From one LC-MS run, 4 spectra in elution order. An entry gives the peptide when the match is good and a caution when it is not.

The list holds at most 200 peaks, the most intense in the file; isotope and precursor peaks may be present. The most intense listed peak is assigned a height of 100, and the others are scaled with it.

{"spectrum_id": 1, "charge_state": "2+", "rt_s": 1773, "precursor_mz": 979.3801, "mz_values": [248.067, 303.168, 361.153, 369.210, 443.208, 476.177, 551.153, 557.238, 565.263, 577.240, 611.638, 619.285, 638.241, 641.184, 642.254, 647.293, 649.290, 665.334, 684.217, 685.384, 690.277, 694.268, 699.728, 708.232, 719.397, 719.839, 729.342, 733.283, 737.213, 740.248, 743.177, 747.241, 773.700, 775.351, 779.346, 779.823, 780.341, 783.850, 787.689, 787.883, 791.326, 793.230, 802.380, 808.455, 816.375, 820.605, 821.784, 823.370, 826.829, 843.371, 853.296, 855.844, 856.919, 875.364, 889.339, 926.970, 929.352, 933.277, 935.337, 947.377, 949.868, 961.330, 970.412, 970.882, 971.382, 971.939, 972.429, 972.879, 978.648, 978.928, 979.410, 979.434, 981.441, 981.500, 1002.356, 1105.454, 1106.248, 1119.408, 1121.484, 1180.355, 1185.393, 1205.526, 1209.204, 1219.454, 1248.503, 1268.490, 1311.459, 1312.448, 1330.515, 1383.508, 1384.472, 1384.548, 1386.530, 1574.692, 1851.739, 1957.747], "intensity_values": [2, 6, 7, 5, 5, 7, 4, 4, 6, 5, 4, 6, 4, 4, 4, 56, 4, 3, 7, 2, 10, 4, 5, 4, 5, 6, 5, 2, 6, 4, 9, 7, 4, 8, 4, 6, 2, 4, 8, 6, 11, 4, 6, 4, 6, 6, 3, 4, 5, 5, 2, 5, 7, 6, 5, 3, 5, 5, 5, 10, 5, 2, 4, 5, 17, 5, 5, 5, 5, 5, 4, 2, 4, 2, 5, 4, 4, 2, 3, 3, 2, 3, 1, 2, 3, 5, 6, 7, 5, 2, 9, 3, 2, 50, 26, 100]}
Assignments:
647.293	y5
775.351	y7
1268.490	y11
1383.508	y12
855.844	y15^2+
248.067	b2
361.153	b3
476.177	b4
690.277	b6
1311.459	b12
733.283	y13-NH3^2+
557.238	b5-H2O
961.330	b8-H2O
1119.408	b10-CH4SO
947.377	precursor-CH4SO^2+
1957.747	precursor
Putative IDs:
1. SC(+57.02)IDVDEC(+57.02)GM(+15.99)GAPC(+57.02)SQR: 90%
PTMs: carbamidomethylation on C2, carbamidomethylation on C8, oxidation on M10 and carbamidomethylation on C14
Mass error: +1.1 ppm
Precursor neutral mass: 1956.746 Da

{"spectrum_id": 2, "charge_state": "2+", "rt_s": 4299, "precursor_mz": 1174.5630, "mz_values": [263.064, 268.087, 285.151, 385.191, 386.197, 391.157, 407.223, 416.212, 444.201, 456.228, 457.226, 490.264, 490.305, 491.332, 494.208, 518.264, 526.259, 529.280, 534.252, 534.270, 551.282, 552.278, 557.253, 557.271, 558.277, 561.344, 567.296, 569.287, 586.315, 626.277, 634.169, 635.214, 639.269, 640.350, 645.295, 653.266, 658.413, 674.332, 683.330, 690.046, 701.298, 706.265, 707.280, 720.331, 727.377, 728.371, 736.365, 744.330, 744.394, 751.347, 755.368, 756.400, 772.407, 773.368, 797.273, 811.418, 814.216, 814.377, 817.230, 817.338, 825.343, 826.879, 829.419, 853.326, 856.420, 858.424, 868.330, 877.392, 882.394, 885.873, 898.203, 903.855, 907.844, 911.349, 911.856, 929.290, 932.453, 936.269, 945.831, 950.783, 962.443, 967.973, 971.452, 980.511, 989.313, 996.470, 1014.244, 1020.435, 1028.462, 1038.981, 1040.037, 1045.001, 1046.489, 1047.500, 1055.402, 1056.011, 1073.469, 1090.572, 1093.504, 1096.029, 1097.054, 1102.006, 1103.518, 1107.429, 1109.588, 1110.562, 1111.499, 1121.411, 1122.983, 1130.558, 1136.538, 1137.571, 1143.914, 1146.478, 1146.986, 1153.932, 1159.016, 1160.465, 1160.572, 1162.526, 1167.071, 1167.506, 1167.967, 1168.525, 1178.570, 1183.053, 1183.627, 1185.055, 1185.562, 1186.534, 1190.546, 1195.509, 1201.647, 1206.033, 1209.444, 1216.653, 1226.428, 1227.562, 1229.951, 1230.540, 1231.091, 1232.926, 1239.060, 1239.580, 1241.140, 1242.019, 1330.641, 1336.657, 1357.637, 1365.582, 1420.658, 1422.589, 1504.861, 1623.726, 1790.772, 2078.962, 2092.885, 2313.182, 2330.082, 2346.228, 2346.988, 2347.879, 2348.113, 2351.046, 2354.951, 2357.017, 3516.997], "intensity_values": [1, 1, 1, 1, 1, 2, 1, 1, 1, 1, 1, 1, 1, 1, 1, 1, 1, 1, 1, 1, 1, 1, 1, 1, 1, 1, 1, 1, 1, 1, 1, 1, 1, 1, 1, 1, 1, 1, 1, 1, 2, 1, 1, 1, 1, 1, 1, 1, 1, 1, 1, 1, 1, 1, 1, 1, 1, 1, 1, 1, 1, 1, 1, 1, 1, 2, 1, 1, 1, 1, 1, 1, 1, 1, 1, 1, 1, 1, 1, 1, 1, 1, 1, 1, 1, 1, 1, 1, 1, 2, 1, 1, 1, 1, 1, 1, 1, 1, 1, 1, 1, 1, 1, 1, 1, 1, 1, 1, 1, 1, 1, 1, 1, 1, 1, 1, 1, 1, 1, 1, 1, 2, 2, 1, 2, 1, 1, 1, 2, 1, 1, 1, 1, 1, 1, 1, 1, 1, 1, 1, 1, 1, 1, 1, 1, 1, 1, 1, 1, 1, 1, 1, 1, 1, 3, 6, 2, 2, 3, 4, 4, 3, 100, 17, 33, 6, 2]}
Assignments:
518.264	y4
720.331	y6
996.470	y8
1038.981	y19^2+
557.271	b6
727.377	b8
856.420	b9
971.452	b10
1028.462	b11
1239.580	b13
529.280	a6
2348.113	precursor
Putative IDs:
1. ASLPGMVAEDGPNLYISDAYHK: 60%
Precursor neutral mass: 2347.111 Da

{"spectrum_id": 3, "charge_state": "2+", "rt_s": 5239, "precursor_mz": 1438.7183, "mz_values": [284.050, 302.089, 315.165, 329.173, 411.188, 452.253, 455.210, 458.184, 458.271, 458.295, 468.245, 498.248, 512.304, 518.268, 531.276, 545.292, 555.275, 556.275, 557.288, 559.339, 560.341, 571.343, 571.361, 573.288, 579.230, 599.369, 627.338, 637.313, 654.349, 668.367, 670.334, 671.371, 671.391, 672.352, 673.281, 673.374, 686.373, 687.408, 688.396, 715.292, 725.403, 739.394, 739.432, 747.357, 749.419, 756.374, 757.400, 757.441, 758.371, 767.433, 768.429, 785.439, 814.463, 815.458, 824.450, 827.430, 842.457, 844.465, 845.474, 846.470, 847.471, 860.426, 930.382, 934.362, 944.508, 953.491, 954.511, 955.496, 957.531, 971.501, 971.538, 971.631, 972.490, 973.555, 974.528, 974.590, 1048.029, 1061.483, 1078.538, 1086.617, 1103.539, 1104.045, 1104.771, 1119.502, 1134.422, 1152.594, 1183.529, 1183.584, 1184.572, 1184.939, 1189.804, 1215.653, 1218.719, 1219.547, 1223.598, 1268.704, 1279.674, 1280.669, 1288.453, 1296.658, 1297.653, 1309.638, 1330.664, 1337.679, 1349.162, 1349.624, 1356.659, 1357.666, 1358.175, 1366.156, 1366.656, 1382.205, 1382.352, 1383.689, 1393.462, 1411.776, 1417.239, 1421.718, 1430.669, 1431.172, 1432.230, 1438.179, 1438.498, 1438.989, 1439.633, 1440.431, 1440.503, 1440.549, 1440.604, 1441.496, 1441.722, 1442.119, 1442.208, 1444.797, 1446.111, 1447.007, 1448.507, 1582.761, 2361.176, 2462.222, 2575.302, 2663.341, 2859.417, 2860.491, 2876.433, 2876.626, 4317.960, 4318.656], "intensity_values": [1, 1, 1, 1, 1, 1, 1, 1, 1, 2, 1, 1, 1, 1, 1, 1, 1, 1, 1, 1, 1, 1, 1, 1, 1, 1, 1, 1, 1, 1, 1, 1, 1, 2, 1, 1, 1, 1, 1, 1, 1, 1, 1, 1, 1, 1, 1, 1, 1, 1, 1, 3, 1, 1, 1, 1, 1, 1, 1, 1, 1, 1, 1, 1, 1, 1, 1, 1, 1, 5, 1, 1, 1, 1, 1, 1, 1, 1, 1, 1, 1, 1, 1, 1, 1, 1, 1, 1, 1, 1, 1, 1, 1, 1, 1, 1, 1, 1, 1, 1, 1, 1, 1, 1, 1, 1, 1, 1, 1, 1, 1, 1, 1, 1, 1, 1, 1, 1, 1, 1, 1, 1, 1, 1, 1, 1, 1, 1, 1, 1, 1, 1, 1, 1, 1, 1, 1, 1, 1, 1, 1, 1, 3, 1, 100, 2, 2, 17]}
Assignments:
458.295	y4
559.339	y5
687.408	y6
845.474	y8
1086.617	y10
1215.653	y11
2361.176	y22
2462.222	y23
2575.302	y24
573.288	b6
672.352	b7
785.439	b8
842.457	b9
971.501	b10
1183.584	b12
1296.658	b13
1383.689	b14
555.275	b6-H2O
654.349	b7-H2O
767.433	b8-H2O
824.450	b9-H2O
545.292	a6
757.441	a8
814.463	a9
2876.433	precursor
560.341	y5 13C
846.470	y8 13C
1297.653	b13 13C
Putative IDs:
1. DVSLTGVLGEPDISYDEIQGTQTPTLK: 60%
Precursor neutral mass: 2875.422 Da

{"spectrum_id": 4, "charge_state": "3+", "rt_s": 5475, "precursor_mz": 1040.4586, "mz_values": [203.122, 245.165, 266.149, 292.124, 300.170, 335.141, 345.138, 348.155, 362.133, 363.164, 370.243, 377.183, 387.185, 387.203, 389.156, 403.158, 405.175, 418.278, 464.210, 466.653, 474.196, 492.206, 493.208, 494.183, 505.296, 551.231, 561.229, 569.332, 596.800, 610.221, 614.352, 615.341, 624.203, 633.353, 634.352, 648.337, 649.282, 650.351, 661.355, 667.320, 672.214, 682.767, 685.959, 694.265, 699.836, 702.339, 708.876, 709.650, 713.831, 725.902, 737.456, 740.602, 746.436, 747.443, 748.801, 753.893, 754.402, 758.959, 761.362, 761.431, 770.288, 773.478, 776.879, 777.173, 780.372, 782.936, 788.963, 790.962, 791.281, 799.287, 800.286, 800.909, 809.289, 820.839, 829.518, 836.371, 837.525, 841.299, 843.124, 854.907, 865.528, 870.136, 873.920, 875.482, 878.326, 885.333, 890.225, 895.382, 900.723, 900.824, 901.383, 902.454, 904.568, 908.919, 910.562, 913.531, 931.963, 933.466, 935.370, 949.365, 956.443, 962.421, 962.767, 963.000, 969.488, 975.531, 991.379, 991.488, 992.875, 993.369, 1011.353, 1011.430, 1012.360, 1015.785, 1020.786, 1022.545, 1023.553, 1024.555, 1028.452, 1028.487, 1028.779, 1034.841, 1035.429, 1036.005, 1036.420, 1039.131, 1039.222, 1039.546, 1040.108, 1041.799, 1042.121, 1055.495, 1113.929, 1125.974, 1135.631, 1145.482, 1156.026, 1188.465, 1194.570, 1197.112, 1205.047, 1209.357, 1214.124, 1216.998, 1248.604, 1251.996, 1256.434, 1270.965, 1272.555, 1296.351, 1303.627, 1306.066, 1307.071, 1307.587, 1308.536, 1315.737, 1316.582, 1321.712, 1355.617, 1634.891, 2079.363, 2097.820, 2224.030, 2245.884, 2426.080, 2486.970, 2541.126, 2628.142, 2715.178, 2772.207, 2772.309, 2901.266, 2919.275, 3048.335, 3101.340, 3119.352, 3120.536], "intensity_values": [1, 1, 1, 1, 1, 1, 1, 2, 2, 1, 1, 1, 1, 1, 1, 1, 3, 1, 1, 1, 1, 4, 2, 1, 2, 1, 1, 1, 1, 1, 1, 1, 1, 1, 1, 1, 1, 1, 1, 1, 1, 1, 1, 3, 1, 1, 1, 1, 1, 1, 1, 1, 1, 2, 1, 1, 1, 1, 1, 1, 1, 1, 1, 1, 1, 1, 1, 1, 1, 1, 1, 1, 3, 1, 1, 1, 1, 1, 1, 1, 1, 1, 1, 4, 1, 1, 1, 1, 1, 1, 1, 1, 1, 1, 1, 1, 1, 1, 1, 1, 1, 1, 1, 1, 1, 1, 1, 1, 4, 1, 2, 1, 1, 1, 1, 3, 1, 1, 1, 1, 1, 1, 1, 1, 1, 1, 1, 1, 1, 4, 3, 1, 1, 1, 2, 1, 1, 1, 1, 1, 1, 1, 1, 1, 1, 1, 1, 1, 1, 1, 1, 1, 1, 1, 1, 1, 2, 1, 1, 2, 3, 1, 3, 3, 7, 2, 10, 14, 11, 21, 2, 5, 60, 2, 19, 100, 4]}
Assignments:
505.296	y5
633.353	y6
746.436	y7
875.482	y8
1022.545	y9
1135.631	y10
1321.712	y11
661.355	y11^2+
1634.891	y14
2224.030	y19
1156.026	y20^2+
2426.080	y21
2541.126	y22
2628.142	y23
2715.178	y24
2772.207	y25
2919.275	y26
3048.335	y27
348.155	b3
405.175	b4
492.206	b5
694.265	b7
809.289	b8
1011.353	b10
992.875	b18^2+
2097.820	b19
2486.970	b22
615.341	y6-H2O
1205.047	y21-NH3^2+
1306.066	y23-NH3^2+
2901.266	y26-H2O
474.196	b5-H2O
561.229	b6-H2O
791.281	b8-H2O
878.326	b9-H2O
1113.929	b20-H2O^2+
377.183	a4
464.210	a5
3119.352	precursor
300.170	internal WL
493.208	b5 13C
634.352	y6 13C
993.369	b18^2+ 13C
1012.360	b10 13C
1023.553	y9 13C
1024.555	y9 13C2
Putative IDs:
1. AEFGSSDDSDEDDDANKWLFELQSLTGK: 99%
PTMs: none
Mass error: +0.4 ppm
Precursor neutral mass: 3118.354 Da

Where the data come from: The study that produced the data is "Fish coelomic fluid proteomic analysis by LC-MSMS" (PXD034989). Proteolysis: trypsin. The mass spectrometer used for acquisition was timsTOF Pro.